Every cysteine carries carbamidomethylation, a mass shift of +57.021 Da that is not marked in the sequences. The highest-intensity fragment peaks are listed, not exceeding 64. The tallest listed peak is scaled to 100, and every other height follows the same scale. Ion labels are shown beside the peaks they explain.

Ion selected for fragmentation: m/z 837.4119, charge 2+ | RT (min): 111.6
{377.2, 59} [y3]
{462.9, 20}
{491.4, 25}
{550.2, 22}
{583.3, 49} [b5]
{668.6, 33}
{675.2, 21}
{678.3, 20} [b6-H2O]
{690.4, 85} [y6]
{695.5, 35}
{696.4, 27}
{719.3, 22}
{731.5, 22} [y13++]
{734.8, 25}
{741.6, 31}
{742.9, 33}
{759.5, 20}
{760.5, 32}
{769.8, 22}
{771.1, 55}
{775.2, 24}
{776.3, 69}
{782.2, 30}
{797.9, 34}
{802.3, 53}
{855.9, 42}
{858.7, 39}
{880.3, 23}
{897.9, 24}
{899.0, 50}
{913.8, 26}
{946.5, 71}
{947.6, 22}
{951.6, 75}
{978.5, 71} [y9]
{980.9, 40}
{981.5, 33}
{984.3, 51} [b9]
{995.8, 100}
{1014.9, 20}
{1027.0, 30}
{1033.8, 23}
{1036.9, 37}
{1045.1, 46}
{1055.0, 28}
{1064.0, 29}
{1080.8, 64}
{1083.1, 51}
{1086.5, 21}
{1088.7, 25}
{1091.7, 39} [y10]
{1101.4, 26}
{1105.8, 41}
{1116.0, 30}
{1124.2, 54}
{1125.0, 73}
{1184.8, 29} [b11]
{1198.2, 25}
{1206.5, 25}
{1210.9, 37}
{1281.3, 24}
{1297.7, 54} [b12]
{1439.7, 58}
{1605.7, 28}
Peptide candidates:
* [Formyl]-SPQELLCGASLISDR - 80%
* S[Formyl]PQELLCGASLISDR - 10%
Neutral mass: 1672.809 Da

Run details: Source species: Homo sapiens. Experimental condition: material: blood plasma, immunodepleted of 14 abundant proteins. enzyme=trypsin. Setup: LTQ Orbitrap Elite, CID. Low-resolution MS/MS; allow 0.5 m/z on fragment masses.